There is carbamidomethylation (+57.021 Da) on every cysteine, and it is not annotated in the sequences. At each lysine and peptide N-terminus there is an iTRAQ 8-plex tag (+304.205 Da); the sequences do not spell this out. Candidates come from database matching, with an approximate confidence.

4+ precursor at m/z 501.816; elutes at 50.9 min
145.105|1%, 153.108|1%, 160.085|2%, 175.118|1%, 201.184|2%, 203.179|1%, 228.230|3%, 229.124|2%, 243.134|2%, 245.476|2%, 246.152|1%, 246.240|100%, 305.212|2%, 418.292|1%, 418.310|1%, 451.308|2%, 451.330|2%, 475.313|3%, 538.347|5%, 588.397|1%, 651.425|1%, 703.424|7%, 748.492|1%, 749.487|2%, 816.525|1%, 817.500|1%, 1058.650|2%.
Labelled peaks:
ion	m/z
y1 +K	451.308
y2 +S	538.347
y3 +I	651.425
y4 +P	748.492
b1 +L	418.292
b2 +G	475.313
b3 +L	588.397
b4 +D	703.424
b5 +I	816.525
b7 +LE	1058.650
whole tag	305.212
Peptide candidates:
1. LGLDILEVVPISK (confidence 99%)
Cleavages seen: 10 of 12
Protein: Probable ATP-dependent RNA helicase DHX40 (Dhx40, Q6PE54)
Position in protein: 375-387
Taxon: Mus musculus
Measured neutral mass: 2003.235 Da
Order not fixed by the main ion series: L6-E7

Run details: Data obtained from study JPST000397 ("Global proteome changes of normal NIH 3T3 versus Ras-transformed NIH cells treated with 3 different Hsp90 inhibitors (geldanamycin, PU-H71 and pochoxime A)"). The sample was taken from Mus musculus. Experimental condition: material: cultured fibroblast cells; time: 24 h treatment; medium: DMEM with 10% fetal bovine serum; mixed in run: normal NIH-3T3 and Ras-transformed NIH-3T3 cells treated with vehicle (DMSO), geldanamycin, PU-H71 or pochoxime A. enzyme=trypsin. MS/MS acquired on TripleTOF 5600.